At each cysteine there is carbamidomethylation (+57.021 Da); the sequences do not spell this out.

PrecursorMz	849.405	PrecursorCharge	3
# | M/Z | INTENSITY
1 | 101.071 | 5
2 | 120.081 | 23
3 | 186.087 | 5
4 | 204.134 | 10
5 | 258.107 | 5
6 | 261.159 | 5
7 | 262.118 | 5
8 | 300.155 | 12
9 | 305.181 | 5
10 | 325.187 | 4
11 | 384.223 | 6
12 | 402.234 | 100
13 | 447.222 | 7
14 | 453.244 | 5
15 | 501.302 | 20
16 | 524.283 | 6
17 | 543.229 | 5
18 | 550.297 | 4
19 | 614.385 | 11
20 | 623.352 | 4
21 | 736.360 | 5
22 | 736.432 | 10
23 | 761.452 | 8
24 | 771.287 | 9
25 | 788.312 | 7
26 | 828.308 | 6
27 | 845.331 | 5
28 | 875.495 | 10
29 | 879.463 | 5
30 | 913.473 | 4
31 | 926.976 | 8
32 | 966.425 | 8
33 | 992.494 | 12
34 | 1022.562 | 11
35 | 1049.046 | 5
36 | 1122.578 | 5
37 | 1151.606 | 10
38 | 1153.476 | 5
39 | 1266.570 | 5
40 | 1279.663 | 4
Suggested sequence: GQGNWNMGPPGGLQEFNFIVPTGK via the M+1 peak (0.80); GQGNWNMGPPGGLQ(deam)EFNFIVPTGK (0.10)
Observed mass: 2545.193 Da (M+1 peak)
Annotated peaks, assuming the first: 204.134 y2 | 305.181 y3 | 402.234 y4 | 501.302 y5 | 614.385 y6 | 761.452 y7 | 875.495 y8 | 1022.562 y9 | 1151.606 y10 | 1279.663 y11 | 879.463 y17++ | 186.087 b2 | 543.229 b5 | 788.312 b7 | 845.331 b8 | 1153.476 b12 | 1266.570 b13 | 384.223 y4-H2O | 771.287 b7-NH3 | 828.308 b8-NH3 | 258.107 int. QE | 261.159 int. FI | 262.118 int. FN | 325.187 int. PGGL | 453.244 int. PGGLQ | 550.297 int. PPGGLQ | 101.071 Q immonium | 120.081 F immonium

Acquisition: The biological source of the sample is Homo sapiens. Sample conditions: material: cells; strain: 143B.TK- and its rho0 derivative (mixed); method: SILAC labelling, Q Exactive; silac mix: rho0 cells versus parental 143B.TK- cells; fraction: pH 11. enzyme=trypsin. The fragmentation method was HCD.